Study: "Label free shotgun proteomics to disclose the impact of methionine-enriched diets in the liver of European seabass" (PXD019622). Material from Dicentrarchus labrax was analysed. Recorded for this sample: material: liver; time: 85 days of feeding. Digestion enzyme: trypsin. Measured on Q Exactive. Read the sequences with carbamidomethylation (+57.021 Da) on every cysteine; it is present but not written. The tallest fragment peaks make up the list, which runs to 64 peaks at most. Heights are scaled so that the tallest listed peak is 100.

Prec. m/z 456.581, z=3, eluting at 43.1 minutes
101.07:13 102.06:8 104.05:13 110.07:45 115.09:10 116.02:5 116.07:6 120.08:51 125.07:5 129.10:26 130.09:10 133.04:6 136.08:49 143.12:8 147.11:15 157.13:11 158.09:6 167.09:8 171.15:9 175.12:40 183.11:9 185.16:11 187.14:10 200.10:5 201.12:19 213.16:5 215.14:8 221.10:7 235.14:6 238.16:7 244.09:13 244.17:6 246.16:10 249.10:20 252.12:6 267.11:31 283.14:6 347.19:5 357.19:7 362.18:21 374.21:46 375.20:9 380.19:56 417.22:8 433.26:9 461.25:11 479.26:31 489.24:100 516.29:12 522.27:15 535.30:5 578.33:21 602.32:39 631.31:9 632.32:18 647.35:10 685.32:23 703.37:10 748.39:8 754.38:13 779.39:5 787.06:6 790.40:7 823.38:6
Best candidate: EHLVVSTLDQAR
Certainty: 99%
Modifications: none
Elemental formula: C58H98N18O20
Monoisotopic mass: 1366.7205 Da
Explained intensity: 57%
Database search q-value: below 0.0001
Measured neutral mass: 1366.721 Da
Explained peaks:
- y1, 175.12
- y2, 246.16
- y3, 374.21
- y4, 489.24
- y5, 602.32
- y6, 703.37
- y7, 790.40
- b2, 267.11
- b3, 380.19
- b4, 479.26
- b5, 578.33
- y1-NH3, 158.09
- y3-NH3, 357.19
- b2-H2O, 249.10
- b3-H2O, 362.18
- b4-H2O, 461.25
- b6-H2O, 647.35
- b7-H2O, 748.39
- a1, 102.06
- internal-LV-CO, 185.16
- internal-TL-CO, 187.14
- internal-QA, 200.10
- internal-LV, 213.16
- internal-TL, 215.14
- internal-DQ, 244.09
- imm. Q, 101.07
- imm. H, 110.07